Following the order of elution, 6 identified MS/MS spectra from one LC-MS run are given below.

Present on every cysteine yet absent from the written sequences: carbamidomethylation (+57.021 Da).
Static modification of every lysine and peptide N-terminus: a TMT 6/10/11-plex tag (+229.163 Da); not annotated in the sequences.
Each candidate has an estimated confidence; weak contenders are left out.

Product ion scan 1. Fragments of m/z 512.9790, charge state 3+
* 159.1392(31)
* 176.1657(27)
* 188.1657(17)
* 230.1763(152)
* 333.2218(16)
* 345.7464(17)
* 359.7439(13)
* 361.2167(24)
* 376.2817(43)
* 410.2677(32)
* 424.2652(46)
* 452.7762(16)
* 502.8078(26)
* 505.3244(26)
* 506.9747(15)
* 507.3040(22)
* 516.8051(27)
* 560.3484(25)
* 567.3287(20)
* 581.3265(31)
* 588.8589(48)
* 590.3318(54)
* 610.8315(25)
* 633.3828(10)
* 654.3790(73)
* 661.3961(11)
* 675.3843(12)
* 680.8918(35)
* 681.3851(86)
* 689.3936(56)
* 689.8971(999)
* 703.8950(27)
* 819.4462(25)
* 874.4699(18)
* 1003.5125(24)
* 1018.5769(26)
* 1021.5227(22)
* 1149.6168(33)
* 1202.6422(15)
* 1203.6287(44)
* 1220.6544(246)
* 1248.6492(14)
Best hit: MKEGQEK
Conf.: 90%
Calculated monoisotopic mass: 1535.8950 Da
Protein match: Chaperone protein HtpG (htpG, P0A6Z5)
Neutral mass: 1535.915 Da
Peaks accounted for:
* 159.1392(31) [n/a]
* 176.1657(27) [n/a]
* 188.1657(17) [n/a]
* 230.1763(152) [n/a]
* 333.2218(16) [a1]
* 345.7464(17) [n/a]
* 359.7439(13) [b2(2+)]
* 361.2167(24) [b1]
* 376.2817(43) [y1]
* 410.2677(32) [n/a]
* 424.2652(46) [b3(2+)]
* 452.7762(16) [b4(2+)]
* 502.8078(26) [n/a]
* 505.3244(26) [y2]
* 506.9747(15) [p-H2O(3+)]
* 507.3040(22) [p-NH3(3+)]
* 516.8051(27) [b5(2+)]
* 560.3484(25) [n/a]
* 567.3287(20) [n/a]
* 581.3265(31) [b6(2+)]
* 588.8589(48) [y6(2+)]
* 590.3318(54) [n/a]
* 610.8315(25) [n/a]
* 633.3828(10) [y3]
* 654.3790(73) [n/a]
* 661.3961(11) [n/a]
* 675.3843(12) [n/a]
* 680.8918(35) [n/a]
* 681.3851(86) [n/a]
* 689.3936(56) [n/a]
* 689.8971(999) [n/a]
* 703.8950(27) [n/a]
* 819.4462(25) [y5]
* 874.4699(18) [n/a]
* 1003.5125(24) [n/a]
* 1018.5769(26) [n/a]
* 1021.5227(22) [n/a]
* 1149.6168(33) [n/a]
* 1202.6422(15) [n/a]
* 1203.6287(44) [n/a]
* 1220.6544(246) [n/a]
* 1248.6492(14) [n/a]

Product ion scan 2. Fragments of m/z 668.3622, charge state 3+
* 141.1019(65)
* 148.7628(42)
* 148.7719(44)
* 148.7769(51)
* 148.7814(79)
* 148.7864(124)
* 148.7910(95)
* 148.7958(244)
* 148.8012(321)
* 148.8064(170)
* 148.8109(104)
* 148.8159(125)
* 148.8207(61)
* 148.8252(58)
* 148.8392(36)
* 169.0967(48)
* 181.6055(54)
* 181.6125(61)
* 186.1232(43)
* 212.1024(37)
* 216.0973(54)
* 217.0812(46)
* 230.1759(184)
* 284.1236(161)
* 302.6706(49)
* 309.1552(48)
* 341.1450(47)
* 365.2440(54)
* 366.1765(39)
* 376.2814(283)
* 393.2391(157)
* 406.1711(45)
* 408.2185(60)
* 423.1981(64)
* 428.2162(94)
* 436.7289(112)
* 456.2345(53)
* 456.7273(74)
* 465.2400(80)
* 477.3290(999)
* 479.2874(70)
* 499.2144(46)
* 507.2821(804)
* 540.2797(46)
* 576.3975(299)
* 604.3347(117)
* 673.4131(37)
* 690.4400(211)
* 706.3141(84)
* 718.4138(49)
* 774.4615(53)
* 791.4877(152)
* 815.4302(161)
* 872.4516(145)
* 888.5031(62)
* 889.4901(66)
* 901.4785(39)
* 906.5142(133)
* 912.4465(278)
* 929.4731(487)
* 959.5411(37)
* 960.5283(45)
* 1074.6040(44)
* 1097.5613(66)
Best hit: YNPPNGGPADTNVTK
Conf.: 99%
Calculated monoisotopic mass: 2002.0525 Da
Protein match: Phosphoglucomutase (pgm, P36938)
Neutral mass: 2002.065 Da
Peaks accounted for:
* 141.1019(65) [internal-PA-CO]
* 148.7628(42) [n/a]
* 148.7719(44) [n/a]
* 148.7769(51) [n/a]
* 148.7814(79) [n/a]
* 148.7864(124) [n/a]
* 148.7910(95) [n/a]
* 148.7958(244) [n/a]
* 148.8012(321) [n/a]
* 148.8064(170) [n/a]
* 148.8109(104) [n/a]
* 148.8159(125) [n/a]
* 148.8207(61) [n/a]
* 148.8252(58) [n/a]
* 148.8392(36) [n/a]
* 169.0967(48) [internal-PA]
* 181.6055(54) [n/a]
* 181.6125(61) [n/a]
* 186.1232(43) [n/a]
* 212.1024(37) [internal-NP]
* 216.0973(54) [internal-TN]
* 217.0812(46) [internal-DT]
* 230.1759(184) [n/a]
* 284.1236(161) [internal-PAD]
* 302.6706(49) [n/a]
* 309.1552(48) [internal-NPP]
* 341.1450(47) [internal-GPAD]
* 365.2440(54) [a1]
* 366.1765(39) [n/a]
* 376.2814(283) [y1]
* 393.2391(157) [b1]
* 406.1711(45) [n/a]
* 408.2185(60) [n/a]
* 423.1981(64) [n/a]
* 428.2162(94) [n/a]
* 436.7289(112) [n/a]
* 456.2345(53) [n/a]
* 456.7273(74) [n/a]
* 465.2400(80) [n/a]
* 477.3290(999) [y2]
* 479.2874(70) [a2]
* 499.2144(46) [internal-PADTN]
* 507.2821(804) [b2]
* 540.2797(46) [n/a]
* 576.3975(299) [y3]
* 604.3347(117) [b3]
* 673.4131(37) [y4-NH3]
* 690.4400(211) [y4]
* 706.3141(84) [n/a]
* 718.4138(49) [n/a]
* 774.4615(53) [y5-NH3]
* 791.4877(152) [y5]
* 815.4302(161) [b5]
* 872.4516(145) [b6]
* 888.5031(62) [y6-H2O]
* 889.4901(66) [y6-NH3]
* 901.4785(39) [a7]
* 906.5142(133) [y6]
* 912.4465(278) [b7-NH3]
* 929.4731(487) [b7]
* 959.5411(37) [y7-H2O]
* 960.5283(45) [y7-NH3]
* 1074.6040(44) [y8]
* 1097.5613(66) [b9]

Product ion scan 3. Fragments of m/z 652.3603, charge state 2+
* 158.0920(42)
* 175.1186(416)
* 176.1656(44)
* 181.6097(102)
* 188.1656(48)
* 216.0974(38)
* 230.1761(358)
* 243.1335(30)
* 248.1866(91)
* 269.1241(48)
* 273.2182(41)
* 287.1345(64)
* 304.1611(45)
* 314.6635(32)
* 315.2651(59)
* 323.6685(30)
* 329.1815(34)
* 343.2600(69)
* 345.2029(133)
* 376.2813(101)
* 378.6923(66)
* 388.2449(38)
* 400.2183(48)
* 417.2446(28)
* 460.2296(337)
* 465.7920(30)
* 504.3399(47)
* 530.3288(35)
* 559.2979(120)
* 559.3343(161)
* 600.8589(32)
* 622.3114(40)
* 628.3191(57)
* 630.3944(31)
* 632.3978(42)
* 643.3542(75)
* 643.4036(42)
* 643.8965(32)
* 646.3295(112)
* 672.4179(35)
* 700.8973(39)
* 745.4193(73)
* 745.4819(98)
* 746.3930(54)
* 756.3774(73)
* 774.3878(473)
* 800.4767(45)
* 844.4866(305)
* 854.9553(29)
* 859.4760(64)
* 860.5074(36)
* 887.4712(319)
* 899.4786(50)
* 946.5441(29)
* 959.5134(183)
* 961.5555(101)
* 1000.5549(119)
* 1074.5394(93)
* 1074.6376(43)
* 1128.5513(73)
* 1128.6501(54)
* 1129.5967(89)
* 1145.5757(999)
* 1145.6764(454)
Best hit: DDVSQIIER
Conf.: 99%
Calculated monoisotopic mass: 1302.6982 Da
Protein match: Uncharacterized lipoprotein YgdR (ygdR, P65296)
Neutral mass: 1302.706 Da
Peaks accounted for:
* 158.0920(42) [y1-NH3]
* 175.1186(416) [y1]
* 176.1656(44) [n/a]
* 181.6097(102) [n/a]
* 188.1656(48) [n/a]
* 216.0974(38) [internal-SQ]
* 230.1761(358) [n/a]
* 243.1335(30) [internal-IE]
* 248.1866(91) [n/a]
* 269.1241(48) [n/a]
* 273.2182(41) [n/a]
* 287.1345(64) [y2-NH3]
* 304.1611(45) [y2]
* 314.6635(32) [n/a]
* 315.2651(59) [n/a]
* 323.6685(30) [n/a]
* 329.1815(34) [internal-SQI]
* 343.2600(69) [n/a]
* 345.2029(133) [b1]
* 376.2813(101) [n/a]
* 378.6923(66) [n/a]
* 388.2449(38) [n/a]
* 400.2183(48) [y3-NH3]
* 417.2446(28) [y3]
* 460.2296(337) [b2]
* 465.7920(30) [n/a]
* 504.3399(47) [n/a]
* 530.3288(35) [y4]
* 559.2979(120) [b3]
* 559.3343(161) [n/a]
* 600.8589(32) [n/a]
* 622.3114(40) [n/a]
* 628.3191(57) [b4-H2O]
* 630.3944(31) [n/a]
* 632.3978(42) [n/a]
* 643.3542(75) [p-H2O(2+)]
* 643.4036(42) [n/a]
* 643.8965(32) [n/a]
* 646.3295(112) [b4]
* 672.4179(35) [n/a]
* 700.8973(39) [n/a]
* 745.4193(73) [y6]
* 745.4819(98) [n/a]
* 746.3930(54) [a5]
* 756.3774(73) [b5-H2O]
* 774.3878(473) [b5]
* 800.4767(45) [n/a]
* 844.4866(305) [y7]
* 854.9553(29) [n/a]
* 859.4760(64) [a6]
* 860.5074(36) [n/a]
* 887.4712(319) [b6]
* 899.4786(50) [n/a]
* 946.5441(29) [n/a]
* 959.5134(183) [y8]
* 961.5555(101) [n/a]
* 1000.5549(119) [b7]
* 1074.5394(93) [n/a]
* 1074.6376(43) [n/a]
* 1128.5513(73) [n/a]
* 1128.6501(54) [n/a]
* 1129.5967(89) [b8]
* 1145.5757(999) [n/a]
* 1145.6764(454) [n/a]

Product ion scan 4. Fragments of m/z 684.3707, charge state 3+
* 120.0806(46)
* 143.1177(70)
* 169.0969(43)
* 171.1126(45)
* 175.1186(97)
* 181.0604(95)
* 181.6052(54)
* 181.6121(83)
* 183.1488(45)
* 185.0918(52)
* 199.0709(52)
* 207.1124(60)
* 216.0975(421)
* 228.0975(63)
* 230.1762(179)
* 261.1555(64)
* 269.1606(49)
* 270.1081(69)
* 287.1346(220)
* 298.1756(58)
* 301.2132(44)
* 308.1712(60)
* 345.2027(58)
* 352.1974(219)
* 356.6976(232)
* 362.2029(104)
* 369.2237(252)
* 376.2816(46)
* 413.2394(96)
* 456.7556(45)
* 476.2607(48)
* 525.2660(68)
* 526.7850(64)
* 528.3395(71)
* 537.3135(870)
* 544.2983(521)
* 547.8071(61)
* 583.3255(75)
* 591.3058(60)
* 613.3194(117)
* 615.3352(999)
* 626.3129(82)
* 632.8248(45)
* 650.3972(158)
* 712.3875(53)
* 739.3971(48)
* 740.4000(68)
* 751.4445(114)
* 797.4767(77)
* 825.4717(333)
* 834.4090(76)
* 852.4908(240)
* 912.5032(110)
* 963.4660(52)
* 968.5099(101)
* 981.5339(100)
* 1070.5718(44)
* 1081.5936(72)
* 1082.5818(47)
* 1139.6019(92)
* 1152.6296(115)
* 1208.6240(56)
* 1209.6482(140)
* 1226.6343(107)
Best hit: AAGDAPLSGTETTLPAPPR
Conf.: 99%
Calculated monoisotopic mass: 2050.0898 Da
Protein match: Uncharacterized protein YidR (yidR, P31455)
Neutral mass: 2050.090 Da
Peaks accounted for:
* 120.0806(46) [n/a]
* 143.1177(70) [n/a]
* 169.0969(43) [internal-AP]
* 171.1126(45) [n/a]
* 175.1186(97) [y1]
* 181.0604(95) [n/a]
* 181.6052(54) [n/a]
* 181.6121(83) [n/a]
* 183.1488(45) [n/a]
* 185.0918(52) [n/a]
* 199.0709(52) [n/a]
* 207.1124(60) [n/a]
* 216.0975(421) [n/a]
* 228.0975(63) [n/a]
* 230.1762(179) [n/a]
* 261.1555(64) [n/a]
* 269.1606(49) [y5(2+)]
* 270.1081(69) [n/a]
* 287.1346(220) [n/a]
* 298.1756(58) [internal-PLS]
* 301.2132(44) [n/a]
* 308.1712(60) [n/a]
* 345.2027(58) [n/a]
* 352.1974(219) [y3-NH3]
* 356.6976(232) [n/a]
* 362.2029(104) [n/a]
* 369.2237(252) [y3]
* 376.2816(46) [n/a]
* 413.2394(96) [internal-TTLP]
* 456.7556(45) [n/a]
* 476.2607(48) [n/a]
* 525.2660(68) [n/a]
* 526.7850(64) [n/a]
* 528.3395(71) [n/a]
* 537.3135(870) [y5]
* 544.2983(521) [n/a]
* 547.8071(61) [n/a]
* 583.3255(75) [n/a]
* 591.3058(60) [n/a]
* 613.3194(117) [n/a]
* 615.3352(999) [b5]
* 626.3129(82) [n/a]
* 632.8248(45) [n/a]
* 650.3972(158) [y6]
* 712.3875(53) [b6]
* 739.3971(48) [n/a]
* 740.4000(68) [n/a]
* 751.4445(114) [y7]
* 797.4767(77) [n/a]
* 825.4717(333) [b7]
* 834.4090(76) [n/a]
* 852.4908(240) [y8]
* 912.5032(110) [b8]
* 963.4660(52) [n/a]
* 968.5099(101) [n/a]
* 981.5339(100) [y9]
* 1070.5718(44) [b10]
* 1081.5936(72) [n/a]
* 1082.5818(47) [y10]
* 1139.6019(92) [y11]
* 1152.6296(115) [n/a]
* 1208.6240(56) [y12-H2O]
* 1209.6482(140) [n/a]
* 1226.6343(107) [y12]

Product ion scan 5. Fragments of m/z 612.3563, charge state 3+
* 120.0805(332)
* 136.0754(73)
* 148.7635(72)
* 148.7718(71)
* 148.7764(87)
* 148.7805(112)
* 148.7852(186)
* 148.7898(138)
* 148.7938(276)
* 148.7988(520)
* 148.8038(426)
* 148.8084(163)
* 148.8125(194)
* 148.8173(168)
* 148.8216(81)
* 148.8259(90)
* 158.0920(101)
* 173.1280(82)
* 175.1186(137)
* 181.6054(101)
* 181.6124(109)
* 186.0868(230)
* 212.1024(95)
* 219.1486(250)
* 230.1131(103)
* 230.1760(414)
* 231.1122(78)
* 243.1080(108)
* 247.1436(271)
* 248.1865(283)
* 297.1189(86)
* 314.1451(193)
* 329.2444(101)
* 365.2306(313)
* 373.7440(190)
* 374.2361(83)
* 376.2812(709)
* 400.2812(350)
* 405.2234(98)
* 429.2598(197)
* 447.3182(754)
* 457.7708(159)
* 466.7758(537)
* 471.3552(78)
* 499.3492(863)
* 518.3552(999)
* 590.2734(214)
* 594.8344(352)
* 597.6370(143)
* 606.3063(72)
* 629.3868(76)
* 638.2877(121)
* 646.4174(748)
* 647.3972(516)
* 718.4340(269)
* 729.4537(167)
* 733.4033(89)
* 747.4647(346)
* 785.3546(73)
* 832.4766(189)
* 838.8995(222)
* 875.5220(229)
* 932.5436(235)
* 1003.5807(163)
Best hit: VAVFTQGANAEAAK
Conf.: 99%
Calculated monoisotopic mass: 1834.0354 Da
Protein match: Large ribosomal subunit protein uL1 (rplA, P0A7L2)
Neutral mass: 1834.047 Da
Peaks accounted for:
* 120.0805(332) [imm F]
* 136.0754(73) [n/a]
* 148.7635(72) [n/a]
* 148.7718(71) [n/a]
* 148.7764(87) [n/a]
* 148.7805(112) [n/a]
* 148.7852(186) [n/a]
* 148.7898(138) [n/a]
* 148.7938(276) [n/a]
* 148.7988(520) [n/a]
* 148.8038(426) [n/a]
* 148.8084(163) [n/a]
* 148.8125(194) [n/a]
* 148.8173(168) [n/a]
* 148.8216(81) [n/a]
* 148.8259(90) [n/a]
* 158.0920(101) [internal-QG-CO]
* 173.1280(82) [n/a]
* 175.1186(137) [n/a]
* 181.6054(101) [n/a]
* 181.6124(109) [n/a]
* 186.0868(230) [internal-QG]
* 212.1024(95) [internal-TQ-H2O]
* 219.1486(250) [internal-VF-CO]
* 230.1131(103) [internal-TQ]
* 230.1760(414) [n/a]
* 231.1122(78) [n/a]
* 243.1080(108) [n/a]
* 247.1436(271) [internal-VF]
* 248.1865(283) [n/a]
* 297.1189(86) [n/a]
* 314.1451(193) [n/a]
* 329.2444(101) [b1]
* 365.2306(313) [n/a]
* 373.7440(190) [n/a]
* 374.2361(83) [n/a]
* 376.2812(709) [y1]
* 400.2812(350) [b2]
* 405.2234(98) [n/a]
* 429.2598(197) [n/a]
* 447.3182(754) [y2]
* 457.7708(159) [n/a]
* 466.7758(537) [n/a]
* 471.3552(78) [a3]
* 499.3492(863) [b3]
* 518.3552(999) [y3]
* 590.2734(214) [n/a]
* 594.8344(352) [n/a]
* 597.6370(143) [n/a]
* 606.3063(72) [n/a]
* 629.3868(76) [y4-H2O]
* 638.2877(121) [n/a]
* 646.4174(748) [b4]
* 647.3972(516) [y4]
* 718.4340(269) [y5]
* 729.4537(167) [b5-H2O]
* 733.4033(89) [n/a]
* 747.4647(346) [b5]
* 785.3546(73) [n/a]
* 832.4766(189) [y6]
* 838.8995(222) [n/a]
* 875.5220(229) [b6]
* 932.5436(235) [b7]
* 1003.5807(163) [b8]

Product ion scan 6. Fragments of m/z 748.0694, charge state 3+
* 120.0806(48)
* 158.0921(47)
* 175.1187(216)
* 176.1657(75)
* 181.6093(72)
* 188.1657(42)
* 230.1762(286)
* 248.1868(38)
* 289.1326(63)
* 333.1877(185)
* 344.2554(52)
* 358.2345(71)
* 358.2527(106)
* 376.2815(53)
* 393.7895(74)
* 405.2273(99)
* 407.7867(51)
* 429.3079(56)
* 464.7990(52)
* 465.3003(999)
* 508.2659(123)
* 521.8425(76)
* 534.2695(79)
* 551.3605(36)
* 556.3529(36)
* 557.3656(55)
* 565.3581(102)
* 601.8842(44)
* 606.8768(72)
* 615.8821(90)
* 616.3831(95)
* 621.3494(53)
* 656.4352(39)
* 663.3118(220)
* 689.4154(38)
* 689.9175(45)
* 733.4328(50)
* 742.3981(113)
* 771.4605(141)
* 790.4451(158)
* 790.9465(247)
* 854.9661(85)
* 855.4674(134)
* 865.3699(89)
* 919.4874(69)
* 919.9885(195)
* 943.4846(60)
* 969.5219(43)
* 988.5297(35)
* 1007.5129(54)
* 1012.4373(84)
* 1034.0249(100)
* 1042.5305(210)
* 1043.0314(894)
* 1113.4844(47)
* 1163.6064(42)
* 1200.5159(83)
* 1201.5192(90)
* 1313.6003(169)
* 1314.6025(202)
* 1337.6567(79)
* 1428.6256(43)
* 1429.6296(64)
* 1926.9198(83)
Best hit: QKVDLSTFSDEEVMR
Conf.: 99%
Calculated monoisotopic mass: 2241.1717 Da
Protein match: DNA-directed RNA polymerase subunit beta (rpoB, P0A8V4)
Neutral mass: 2241.186 Da
Peaks accounted for:
* 120.0806(48) [imm F]
* 158.0921(47) [y1-NH3]
* 175.1187(216) [y1]
* 176.1657(75) [n/a]
* 181.6093(72) [n/a]
* 188.1657(42) [n/a]
* 230.1762(286) [n/a]
* 248.1868(38) [n/a]
* 289.1326(63) [y2-NH3]
* 333.1877(185) [n/a]
* 344.2554(52) [n/a]
* 358.2345(71) [b1]
* 358.2527(106) [b2(2+)]
* 376.2815(53) [n/a]
* 393.7895(74) [n/a]
* 405.2273(99) [y3]
* 407.7867(51) [b3(2+)]
* 429.3079(56) [n/a]
* 464.7990(52) [n/a]
* 465.3003(999) [b4(2+)]
* 508.2659(123) [n/a]
* 521.8425(76) [b5(2+)]
* 534.2695(79) [y4]
* 551.3605(36) [n/a]
* 556.3529(36) [b6-H2O(2+)]
* 557.3656(55) [n/a]
* 565.3581(102) [b6(2+)]
* 601.8842(44) [n/a]
* 606.8768(72) [b7-H2O(2+)]
* 615.8821(90) [b7(2+)]
* 616.3831(95) [b7(2+) M+1]
* 621.3494(53) [n/a]
* 656.4352(39) [n/a]
* 663.3118(220) [y5]
* 689.4154(38) [b8(2+)]
* 689.9175(45) [b8(2+) M+1]
* 733.4328(50) [n/a]
* 742.3981(113) [p-NH3(3+)]
* 771.4605(141) [n/a]
* 790.4451(158) [b10(2+)]
* 790.9465(247) [b10(2+) M+1]
* 854.9661(85) [b11(2+)]
* 855.4674(134) [b11(2+) M+1]
* 865.3699(89) [y7]
* 919.4874(69) [b12(2+)]
* 919.9885(195) [n/a]
* 943.4846(60) [n/a]
* 969.5219(43) [n/a]
* 988.5297(35) [n/a]
* 1007.5129(54) [n/a]
* 1012.4373(84) [y8]
* 1034.0249(100) [n/a]
* 1042.5305(210) [n/a]
* 1043.0314(894) [n/a]
* 1113.4844(47) [y9]
* 1163.6064(42) [n/a]
* 1200.5159(83) [y10]
* 1201.5192(90) [y10 M+1]
* 1313.6003(169) [y11]
* 1314.6025(202) [y11 M+1]
* 1337.6567(79) [n/a]
* 1428.6256(43) [y12]
* 1429.6296(64) [y12 M+1]
* 1926.9198(83) [n/a]

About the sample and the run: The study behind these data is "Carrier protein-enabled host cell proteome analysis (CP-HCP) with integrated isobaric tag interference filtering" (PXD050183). Organism(s): Escherichia coli. Recorded for this sample: strain: DH5-alpha; material: cell lysate digest; medium: LB broth. The sample was digested using trypsin. How were the spectra acquired? On Orbitrap Fusion, using HCD.